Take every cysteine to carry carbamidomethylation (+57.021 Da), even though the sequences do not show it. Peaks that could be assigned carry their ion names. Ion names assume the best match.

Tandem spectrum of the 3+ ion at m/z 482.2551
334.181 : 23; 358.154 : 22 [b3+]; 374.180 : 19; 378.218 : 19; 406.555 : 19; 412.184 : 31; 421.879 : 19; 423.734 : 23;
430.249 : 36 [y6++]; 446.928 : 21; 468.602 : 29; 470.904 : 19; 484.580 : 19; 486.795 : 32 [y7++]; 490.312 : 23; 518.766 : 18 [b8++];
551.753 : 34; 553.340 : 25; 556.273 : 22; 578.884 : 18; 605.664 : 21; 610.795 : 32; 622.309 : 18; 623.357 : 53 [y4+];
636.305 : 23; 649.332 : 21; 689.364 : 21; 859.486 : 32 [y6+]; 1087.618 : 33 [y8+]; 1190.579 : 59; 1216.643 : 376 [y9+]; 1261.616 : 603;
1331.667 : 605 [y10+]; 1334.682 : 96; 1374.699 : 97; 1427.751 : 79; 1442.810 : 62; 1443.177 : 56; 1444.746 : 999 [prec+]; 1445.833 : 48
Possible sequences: {"LDEDLHVK(+86.04)HPR": "85%"}
PTMs: hydroxyisobutyrylation on K8
Precursor mass error: -2.5 ppm
Bond coverage: 7 of 10
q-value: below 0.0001
Observed mass: 1443.743 Da

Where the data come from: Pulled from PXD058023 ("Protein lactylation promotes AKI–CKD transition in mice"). The biological source of the sample is Mus musculus. The proteins were cleaved with trypsin. Data were collected on timsTOF Pro. Fragments with a clear isotope pattern were recalculated as singly charged ions.